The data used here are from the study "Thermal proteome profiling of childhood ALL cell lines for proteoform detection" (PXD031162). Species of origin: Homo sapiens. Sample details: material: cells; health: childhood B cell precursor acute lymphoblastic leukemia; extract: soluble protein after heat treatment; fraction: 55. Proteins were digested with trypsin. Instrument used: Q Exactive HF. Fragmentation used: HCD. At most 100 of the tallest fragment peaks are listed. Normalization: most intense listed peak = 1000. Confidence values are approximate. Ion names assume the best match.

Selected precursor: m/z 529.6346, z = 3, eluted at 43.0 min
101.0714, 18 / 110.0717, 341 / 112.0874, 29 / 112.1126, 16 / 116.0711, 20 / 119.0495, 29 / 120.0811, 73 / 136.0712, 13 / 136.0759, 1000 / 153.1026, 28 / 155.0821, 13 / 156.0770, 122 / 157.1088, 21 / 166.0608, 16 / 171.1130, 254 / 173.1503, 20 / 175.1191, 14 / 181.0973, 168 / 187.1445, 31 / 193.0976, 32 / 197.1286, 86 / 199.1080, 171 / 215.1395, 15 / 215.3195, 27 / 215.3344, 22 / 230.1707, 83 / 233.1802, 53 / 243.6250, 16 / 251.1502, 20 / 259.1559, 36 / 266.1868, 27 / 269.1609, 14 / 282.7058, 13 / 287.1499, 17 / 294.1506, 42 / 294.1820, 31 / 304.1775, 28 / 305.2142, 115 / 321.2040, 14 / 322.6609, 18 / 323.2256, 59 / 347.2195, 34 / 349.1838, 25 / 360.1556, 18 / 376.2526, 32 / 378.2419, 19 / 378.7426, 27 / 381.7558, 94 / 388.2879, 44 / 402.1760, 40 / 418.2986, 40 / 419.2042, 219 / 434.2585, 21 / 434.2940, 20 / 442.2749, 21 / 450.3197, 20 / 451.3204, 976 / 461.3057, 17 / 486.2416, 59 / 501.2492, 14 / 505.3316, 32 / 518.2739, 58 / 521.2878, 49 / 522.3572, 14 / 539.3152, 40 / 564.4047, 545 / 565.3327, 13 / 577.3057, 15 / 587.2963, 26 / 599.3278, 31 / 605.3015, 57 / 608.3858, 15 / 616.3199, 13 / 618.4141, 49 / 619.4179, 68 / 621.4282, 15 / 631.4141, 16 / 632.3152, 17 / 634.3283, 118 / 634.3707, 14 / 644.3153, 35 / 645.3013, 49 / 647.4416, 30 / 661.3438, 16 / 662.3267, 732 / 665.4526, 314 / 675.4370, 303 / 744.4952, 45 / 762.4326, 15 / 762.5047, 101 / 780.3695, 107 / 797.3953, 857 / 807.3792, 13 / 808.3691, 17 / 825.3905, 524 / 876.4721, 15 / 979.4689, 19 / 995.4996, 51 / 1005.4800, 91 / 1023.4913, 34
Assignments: imm(Y) at 136.08, y1 at 451.32, a7 at 797.40, b6 at 662.33, y2 at 564.40, b7 at 825.39, y3 at 665.45, int(PT-CO) at 171.11, b3 at 419.20, int(PT) at 199.11, int(PT-H2O) at 181.10, a6 at 634.33, cleaved tag at 305.21, y4 at 762.50, y4++ at 381.76, b9-H2O at 1005.48, int(TL-H2O) at 197.13, imm(F) at 120.08, b4 at 518.27, b5 at 605.30, a9 at 995.50, b6-NH3 at 645.30, y4-H2O at 744.50, b5-H2O++ at 294.15, b3-NH3 at 402.18, b6-H2O at 644.32, b9 at 1023.49, int(TL-CO) at 187.14, y3-H2O at 647.44, imm(R-NH3) at 112.09, b2 at 304.18, b5-H2O at 587.30, y1-NH3 at 434.29, b6-H2O++ at 322.66, b2-NH3 at 287.15, b7-NH3 at 808.37, int(TL) at 215.14, a5 at 577.31, b4-NH3 at 501.25, y2++ at 282.71, b7-H2O at 807.38
Proposed sequence: RFDVSGYPTLK[TMTpro] [50%] or RFDVSGYPTIK[TMTpro] [50%]
Leucine and isoleucine cannot be told apart here.